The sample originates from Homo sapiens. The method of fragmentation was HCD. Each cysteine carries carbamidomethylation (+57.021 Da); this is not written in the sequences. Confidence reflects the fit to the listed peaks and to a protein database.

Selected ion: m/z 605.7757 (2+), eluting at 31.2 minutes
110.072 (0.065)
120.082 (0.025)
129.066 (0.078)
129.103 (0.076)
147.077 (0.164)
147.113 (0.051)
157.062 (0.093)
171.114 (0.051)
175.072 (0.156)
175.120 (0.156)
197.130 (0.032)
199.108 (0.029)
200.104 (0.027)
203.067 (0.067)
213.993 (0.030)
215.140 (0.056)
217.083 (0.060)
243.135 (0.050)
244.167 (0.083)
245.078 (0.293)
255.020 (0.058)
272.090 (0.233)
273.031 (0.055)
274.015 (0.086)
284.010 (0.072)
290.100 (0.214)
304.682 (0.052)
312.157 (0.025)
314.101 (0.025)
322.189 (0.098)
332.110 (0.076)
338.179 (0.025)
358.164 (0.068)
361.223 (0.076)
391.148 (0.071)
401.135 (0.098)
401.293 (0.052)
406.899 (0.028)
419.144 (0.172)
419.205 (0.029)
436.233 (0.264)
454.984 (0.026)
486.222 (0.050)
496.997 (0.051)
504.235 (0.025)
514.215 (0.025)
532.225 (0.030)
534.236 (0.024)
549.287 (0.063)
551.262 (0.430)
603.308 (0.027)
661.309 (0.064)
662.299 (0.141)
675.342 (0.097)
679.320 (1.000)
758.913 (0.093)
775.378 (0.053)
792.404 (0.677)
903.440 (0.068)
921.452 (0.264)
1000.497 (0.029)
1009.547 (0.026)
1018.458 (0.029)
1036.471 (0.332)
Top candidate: SSDELQDNFR
Match confidence: near certain, 99%
Error: +8.8 ppm; Measured neutral mass: 1209.537 Da; Order not shown by the fragments: none
Fragment matches:
175.120: y(1)
322.189: y(2)
436.233: y(3)
551.262: y(4)
679.320: y(5)
792.404: y(6)
921.452: y(7)
1036.471: y(8)
175.072: b(2)
290.100: b(3)
419.144: b(4)
532.225: b(5)
419.205: y(3)-NH3
534.236: y(4)-NH3
661.309: y(5)-H2O
662.299: y(5)-NH3
775.378: y(6)-NH3
903.440: y(7)-H2O
1018.458: y(8)-H2O
157.062: b(2)-H2O
272.090: b(3)-H2O
401.135: b(4)-H2O
514.215: b(5)-H2O
147.077: a(2)
391.148: a(4)
504.235: a(5)
203.067: internal SD
215.140: internal EL-CO
217.083: internal DE-CO
243.135: internal EL
245.078: internal DE
314.101: internal SDE-H2O
332.110: internal SDE
358.164: internal DEL
486.222: internal DELQ
120.082: imm F